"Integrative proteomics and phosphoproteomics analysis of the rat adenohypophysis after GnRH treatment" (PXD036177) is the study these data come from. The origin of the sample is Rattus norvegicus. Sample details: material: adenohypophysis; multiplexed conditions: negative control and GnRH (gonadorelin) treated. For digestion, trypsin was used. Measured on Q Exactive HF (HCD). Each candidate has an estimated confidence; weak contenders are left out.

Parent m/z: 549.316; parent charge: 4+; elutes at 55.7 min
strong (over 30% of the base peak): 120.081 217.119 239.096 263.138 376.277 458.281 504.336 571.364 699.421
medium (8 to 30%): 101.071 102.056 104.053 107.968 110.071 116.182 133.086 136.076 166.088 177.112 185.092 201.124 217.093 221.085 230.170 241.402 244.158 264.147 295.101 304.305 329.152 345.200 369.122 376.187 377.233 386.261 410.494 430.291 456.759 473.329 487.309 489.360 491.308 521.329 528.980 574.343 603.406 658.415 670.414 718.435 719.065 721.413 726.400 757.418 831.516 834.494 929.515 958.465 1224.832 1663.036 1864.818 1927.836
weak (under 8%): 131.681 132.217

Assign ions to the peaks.
m/z 376.28: y1
m/z 504.34: y2
m/z 603.41: y3
m/z 718.44: y4
m/z 831.52: y5
m/z 345.20: b1
m/z 458.28: b2
m/z 571.36: b3
m/z 699.42: b4
m/z 929.52: b6
m/z 487.31: y2-NH3
m/z 244.16: y2-NH3++
m/z 430.29: a2
m/z 201.12: int LS
m/z 376.19: int FLD
m/z 101.07: Imm-Q
m/z 102.06: Imm-E
m/z 120.08: Imm-F
m/z 230.17: whole tag

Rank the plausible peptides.
(+229.16)-DLLQTELSSFLDVQK(+229.16)
Confidence: very high, 99%

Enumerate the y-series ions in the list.
y1, y2, y3, y4 and y5.

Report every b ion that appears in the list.
b1, b2, b3, b4 and b6.

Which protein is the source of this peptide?
Protein S100-A1 (S100a1, P35467), residues 36 to 50.

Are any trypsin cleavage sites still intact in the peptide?
The peptide contains none.